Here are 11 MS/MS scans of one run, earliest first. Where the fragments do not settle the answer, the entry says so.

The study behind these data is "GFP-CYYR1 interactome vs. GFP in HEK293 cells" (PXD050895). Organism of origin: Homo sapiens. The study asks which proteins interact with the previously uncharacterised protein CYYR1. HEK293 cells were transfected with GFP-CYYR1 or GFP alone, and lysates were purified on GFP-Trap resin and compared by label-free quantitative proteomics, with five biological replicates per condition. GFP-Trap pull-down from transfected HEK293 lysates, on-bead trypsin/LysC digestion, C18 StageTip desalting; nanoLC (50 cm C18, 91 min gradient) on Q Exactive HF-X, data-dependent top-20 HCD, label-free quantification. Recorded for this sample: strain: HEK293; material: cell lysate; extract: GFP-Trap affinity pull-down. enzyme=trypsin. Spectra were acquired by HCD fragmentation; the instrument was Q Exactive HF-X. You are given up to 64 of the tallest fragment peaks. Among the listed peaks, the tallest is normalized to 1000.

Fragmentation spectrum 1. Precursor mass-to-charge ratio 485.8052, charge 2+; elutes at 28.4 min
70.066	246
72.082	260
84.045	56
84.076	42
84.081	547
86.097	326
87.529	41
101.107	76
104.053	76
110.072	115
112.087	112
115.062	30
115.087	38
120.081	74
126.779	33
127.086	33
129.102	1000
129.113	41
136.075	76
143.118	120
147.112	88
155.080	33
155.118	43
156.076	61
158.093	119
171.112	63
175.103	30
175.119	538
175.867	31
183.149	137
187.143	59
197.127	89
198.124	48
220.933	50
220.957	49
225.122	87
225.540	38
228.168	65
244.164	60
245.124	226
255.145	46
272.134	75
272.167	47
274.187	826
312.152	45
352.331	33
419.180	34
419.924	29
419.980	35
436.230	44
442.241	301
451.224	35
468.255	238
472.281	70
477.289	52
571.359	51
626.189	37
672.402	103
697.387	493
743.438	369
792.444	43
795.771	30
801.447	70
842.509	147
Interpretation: no peptide assigned

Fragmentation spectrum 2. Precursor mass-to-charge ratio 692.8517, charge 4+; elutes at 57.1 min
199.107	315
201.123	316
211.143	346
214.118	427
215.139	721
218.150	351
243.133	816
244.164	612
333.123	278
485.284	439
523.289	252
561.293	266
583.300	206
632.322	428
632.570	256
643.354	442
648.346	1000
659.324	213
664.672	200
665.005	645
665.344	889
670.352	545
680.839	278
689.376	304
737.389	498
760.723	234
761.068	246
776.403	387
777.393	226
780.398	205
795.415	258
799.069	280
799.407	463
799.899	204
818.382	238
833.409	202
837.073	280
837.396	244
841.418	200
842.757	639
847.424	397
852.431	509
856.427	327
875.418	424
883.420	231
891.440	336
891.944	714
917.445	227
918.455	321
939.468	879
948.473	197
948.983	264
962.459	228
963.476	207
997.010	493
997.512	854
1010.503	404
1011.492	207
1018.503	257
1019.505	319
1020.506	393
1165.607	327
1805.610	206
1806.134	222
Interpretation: none found

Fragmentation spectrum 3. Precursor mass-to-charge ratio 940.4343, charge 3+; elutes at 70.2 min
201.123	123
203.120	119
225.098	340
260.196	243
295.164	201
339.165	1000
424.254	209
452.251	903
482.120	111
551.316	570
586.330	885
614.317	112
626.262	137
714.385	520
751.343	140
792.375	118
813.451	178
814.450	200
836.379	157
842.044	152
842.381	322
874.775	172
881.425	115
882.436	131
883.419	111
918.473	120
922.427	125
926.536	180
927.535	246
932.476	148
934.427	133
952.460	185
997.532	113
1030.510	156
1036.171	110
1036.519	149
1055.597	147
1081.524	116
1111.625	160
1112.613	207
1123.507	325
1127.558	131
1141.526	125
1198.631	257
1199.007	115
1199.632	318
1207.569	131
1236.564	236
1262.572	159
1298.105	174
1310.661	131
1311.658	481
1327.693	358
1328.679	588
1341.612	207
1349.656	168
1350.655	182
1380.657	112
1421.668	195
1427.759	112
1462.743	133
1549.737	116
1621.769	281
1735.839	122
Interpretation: no peptide assigned

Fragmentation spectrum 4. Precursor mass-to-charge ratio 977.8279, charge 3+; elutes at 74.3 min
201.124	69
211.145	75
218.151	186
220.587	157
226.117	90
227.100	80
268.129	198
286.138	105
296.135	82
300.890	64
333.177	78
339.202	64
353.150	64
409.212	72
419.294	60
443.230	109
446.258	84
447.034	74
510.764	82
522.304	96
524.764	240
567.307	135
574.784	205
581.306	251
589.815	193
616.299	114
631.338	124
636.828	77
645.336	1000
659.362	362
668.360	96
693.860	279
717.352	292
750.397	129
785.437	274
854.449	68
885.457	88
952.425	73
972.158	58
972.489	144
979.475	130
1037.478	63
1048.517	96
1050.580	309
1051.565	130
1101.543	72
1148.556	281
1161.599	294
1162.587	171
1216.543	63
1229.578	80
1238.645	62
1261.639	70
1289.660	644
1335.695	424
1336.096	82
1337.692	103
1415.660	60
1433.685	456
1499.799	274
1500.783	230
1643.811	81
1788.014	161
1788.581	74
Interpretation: unknown

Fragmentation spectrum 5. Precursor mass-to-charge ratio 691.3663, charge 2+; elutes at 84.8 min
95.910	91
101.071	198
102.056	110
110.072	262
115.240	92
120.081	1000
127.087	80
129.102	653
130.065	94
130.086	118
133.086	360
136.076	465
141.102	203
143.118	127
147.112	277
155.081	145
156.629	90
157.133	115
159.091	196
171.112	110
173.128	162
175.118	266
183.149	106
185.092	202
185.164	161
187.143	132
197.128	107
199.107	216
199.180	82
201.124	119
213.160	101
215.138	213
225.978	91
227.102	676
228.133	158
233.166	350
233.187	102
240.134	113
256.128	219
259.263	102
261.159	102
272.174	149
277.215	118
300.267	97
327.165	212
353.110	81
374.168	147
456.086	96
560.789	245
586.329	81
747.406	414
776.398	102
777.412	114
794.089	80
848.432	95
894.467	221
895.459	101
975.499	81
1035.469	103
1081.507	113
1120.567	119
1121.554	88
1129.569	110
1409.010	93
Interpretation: none found

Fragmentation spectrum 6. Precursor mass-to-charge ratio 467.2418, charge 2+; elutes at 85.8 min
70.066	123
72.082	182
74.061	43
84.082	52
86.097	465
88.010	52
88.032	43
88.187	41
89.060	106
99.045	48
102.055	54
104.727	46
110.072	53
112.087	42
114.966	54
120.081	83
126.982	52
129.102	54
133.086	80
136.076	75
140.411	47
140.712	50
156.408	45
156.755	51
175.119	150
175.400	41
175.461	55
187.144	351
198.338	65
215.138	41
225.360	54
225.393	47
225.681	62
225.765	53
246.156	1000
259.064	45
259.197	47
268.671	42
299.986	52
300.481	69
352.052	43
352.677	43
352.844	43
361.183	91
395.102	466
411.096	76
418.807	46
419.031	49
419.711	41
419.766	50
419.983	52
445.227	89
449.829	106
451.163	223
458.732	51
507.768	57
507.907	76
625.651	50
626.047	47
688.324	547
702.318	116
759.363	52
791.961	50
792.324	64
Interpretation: no reliable match

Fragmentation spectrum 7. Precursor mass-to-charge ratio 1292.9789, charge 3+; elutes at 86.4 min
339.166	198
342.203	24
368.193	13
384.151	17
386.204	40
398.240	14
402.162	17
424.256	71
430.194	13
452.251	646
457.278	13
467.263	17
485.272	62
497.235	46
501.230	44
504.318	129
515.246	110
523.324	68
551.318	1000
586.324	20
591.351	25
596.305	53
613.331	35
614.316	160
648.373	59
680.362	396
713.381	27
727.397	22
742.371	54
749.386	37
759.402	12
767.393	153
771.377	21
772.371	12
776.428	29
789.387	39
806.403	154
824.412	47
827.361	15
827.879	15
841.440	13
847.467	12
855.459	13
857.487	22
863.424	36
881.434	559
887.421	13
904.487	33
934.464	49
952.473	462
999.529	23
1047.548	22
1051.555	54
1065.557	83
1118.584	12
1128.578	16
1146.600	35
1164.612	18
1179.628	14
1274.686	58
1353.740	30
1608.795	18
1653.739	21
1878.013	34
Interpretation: unidentified

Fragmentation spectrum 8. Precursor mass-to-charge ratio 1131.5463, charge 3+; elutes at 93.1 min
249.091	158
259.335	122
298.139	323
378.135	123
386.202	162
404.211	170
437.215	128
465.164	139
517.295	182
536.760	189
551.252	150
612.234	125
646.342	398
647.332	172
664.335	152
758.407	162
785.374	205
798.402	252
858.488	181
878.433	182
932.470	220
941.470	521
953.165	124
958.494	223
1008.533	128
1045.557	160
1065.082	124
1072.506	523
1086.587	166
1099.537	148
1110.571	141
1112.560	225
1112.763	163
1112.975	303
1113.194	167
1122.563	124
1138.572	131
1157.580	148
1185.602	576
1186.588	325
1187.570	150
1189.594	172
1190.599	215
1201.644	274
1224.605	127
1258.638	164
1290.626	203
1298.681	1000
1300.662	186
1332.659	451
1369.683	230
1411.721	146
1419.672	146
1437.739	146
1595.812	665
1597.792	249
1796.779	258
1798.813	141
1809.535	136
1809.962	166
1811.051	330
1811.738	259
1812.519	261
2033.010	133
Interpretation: no reliable match

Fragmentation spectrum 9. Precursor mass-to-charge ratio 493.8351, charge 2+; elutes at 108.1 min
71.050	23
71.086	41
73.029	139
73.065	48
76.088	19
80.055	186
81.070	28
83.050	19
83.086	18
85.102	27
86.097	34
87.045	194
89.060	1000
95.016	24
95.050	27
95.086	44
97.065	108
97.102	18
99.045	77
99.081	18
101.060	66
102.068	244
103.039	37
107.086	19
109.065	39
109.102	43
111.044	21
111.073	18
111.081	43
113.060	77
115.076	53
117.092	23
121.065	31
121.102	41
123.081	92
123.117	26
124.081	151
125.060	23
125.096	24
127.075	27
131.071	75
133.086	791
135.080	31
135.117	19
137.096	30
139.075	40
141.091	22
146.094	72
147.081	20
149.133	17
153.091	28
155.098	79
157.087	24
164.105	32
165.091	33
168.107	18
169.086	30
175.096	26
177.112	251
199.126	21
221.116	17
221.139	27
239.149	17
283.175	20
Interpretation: no peptide assigned

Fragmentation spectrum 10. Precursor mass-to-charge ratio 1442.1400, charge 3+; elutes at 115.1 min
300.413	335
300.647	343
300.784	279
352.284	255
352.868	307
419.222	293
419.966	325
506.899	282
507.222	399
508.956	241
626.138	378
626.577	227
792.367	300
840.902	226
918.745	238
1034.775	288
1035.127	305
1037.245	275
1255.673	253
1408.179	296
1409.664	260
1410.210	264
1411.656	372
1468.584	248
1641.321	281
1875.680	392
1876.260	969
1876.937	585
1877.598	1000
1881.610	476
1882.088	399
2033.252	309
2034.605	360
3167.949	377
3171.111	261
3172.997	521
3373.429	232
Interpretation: no peptide assigned

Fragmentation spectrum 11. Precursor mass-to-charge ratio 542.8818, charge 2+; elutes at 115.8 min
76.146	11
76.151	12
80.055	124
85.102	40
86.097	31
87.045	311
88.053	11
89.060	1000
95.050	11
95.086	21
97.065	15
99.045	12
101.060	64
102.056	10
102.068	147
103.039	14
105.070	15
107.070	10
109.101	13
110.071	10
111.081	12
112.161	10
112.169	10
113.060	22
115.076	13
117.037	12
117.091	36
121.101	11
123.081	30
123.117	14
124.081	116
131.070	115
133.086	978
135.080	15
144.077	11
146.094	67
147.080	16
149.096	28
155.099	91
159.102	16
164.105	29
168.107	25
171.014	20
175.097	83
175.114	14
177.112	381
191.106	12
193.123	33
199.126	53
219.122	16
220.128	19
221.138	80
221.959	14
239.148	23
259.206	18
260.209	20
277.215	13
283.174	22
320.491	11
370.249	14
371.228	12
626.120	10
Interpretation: unknown